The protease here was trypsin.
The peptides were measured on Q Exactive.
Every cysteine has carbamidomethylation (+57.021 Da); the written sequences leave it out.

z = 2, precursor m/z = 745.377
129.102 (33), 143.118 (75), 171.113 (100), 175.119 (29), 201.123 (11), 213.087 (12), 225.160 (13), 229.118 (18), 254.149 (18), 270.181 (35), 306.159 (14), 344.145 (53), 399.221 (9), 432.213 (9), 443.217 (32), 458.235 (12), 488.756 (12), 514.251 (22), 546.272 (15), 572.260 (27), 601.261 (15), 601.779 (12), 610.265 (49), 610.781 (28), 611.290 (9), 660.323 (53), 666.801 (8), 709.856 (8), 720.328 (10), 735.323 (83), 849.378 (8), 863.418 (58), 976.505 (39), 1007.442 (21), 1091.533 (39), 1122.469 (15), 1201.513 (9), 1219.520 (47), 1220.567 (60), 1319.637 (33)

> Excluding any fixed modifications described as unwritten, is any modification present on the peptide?
No, nothing to report.

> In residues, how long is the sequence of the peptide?
Length: 12 residues.

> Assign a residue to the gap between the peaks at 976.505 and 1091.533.
Here the gap is 115.028, a match for aspartate (D) with its residue mass of 115.027.

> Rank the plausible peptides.
AVVEDLKYEHMR - 0.99

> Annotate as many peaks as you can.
{"a2": 143.12, "b2": 171.11, "y1": 175.12, "internal-VE-CO": 201.12, "internal-VE": 229.12, "b3": 270.18, "y2": 306.16, "internal-VED": 344.15, "b4": 399.22, "y6++": 432.21, "y3": 443.22, "y7++": 488.76, "b5": 514.25, "y8++": 546.27, "y4": 572.26, "y9-H2O++": 601.78, "y10++": 660.32, "y11++": 709.86, "y5": 735.32, "y6": 863.42, "y7": 976.51, "y8": 1091.53, "y9": 1220.57, "y10": 1319.64}
Probable co-eluting peptide: GTLPDGTEFDSSHK (2+, m/z 745.84): y4 458.24, y6 720.33, y7 849.38, y9 1007.44, y10 1122.47, y11 1219.52